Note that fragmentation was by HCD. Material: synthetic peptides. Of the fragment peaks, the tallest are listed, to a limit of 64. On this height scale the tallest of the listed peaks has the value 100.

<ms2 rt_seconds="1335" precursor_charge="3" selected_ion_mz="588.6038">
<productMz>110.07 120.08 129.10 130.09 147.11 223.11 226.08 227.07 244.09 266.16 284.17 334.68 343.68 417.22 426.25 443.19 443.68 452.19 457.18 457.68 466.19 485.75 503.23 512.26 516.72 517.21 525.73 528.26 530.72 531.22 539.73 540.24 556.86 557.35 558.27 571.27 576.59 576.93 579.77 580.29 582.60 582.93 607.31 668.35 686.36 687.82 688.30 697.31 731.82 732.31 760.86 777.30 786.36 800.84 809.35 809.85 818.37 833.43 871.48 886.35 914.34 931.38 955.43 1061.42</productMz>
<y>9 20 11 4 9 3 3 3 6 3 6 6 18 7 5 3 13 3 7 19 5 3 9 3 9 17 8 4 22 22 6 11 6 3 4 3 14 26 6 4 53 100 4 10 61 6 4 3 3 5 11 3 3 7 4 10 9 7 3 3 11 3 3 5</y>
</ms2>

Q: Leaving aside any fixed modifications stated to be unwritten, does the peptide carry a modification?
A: Yes, the peptide is modified: carbamidomethylation on C4.

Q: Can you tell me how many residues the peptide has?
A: Peptide length = 14 residues.

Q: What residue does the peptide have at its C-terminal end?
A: K = lysine.

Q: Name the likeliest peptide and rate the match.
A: QDFC[+57.0215]KDHFPYAAHK
Probability: 99%

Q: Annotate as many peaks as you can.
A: Imm-H at 110.07, Imm-F at 120.08, y(1)-H2O at 129.10, y(1)-NH3 at 130.09, y(1) at 147.11, b(2)-H2O at 226.08, b(2)-NH3 at 227.07, b(2) at 244.09, y(2)-H2O at 266.16, y(2) at 284.17, y(6)^2 at 343.68, y(7)^2 at 417.22, y(4) at 426.25, b(7)-H2O^2 at 457.18, b(7)-NH3^2 at 457.68, b(7)^2 at 466.19, y(8)^2 at 485.75, internal-KDHF at 528.26, b(8)-H2O^2 at 530.72, b(8)-NH3^2 at 531.22, b(8)^2 at 539.73, precursor-H2O^3 at 582.60, precursor-NH3^3 at 582.93, y(10)^2 at 607.31, y(6) at 686.36, b(12)-H2O^2 at 731.82, b(12)-NH3^2 at 732.31, y(12)^2 at 760.86, b(13)-NH3^2 at 800.84, b(13)^2 at 809.35, y(13)^2 at 818.37, y(7) at 833.43, b(7)-NH3 at 914.34, b(7) at 931.38, b(8)-NH3 at 1061.42

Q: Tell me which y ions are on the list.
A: y1, y2, y4, y6, y7, y8, y10, y12 and y13.